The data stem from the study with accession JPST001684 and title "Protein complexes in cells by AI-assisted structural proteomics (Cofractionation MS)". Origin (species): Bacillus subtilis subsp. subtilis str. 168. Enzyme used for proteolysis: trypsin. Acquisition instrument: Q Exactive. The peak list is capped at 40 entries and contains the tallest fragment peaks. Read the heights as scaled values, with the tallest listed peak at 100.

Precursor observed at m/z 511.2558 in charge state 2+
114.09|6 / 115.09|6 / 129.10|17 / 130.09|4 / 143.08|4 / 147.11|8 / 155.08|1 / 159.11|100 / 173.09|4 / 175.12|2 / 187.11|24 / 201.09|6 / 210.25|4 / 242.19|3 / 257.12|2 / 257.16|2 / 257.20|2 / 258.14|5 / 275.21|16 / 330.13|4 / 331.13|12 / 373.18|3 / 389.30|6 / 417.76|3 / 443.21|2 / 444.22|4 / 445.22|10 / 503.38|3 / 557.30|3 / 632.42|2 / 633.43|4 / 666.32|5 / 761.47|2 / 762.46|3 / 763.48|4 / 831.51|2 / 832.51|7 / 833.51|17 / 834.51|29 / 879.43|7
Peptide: AAGGVNTEFR
Conf.: leaning
Also possible: none close
Explained peaks:
y1: 175.12
y5: 666.32
y8: 879.43
b2: 143.08
b4: 257.12
a2: 115.09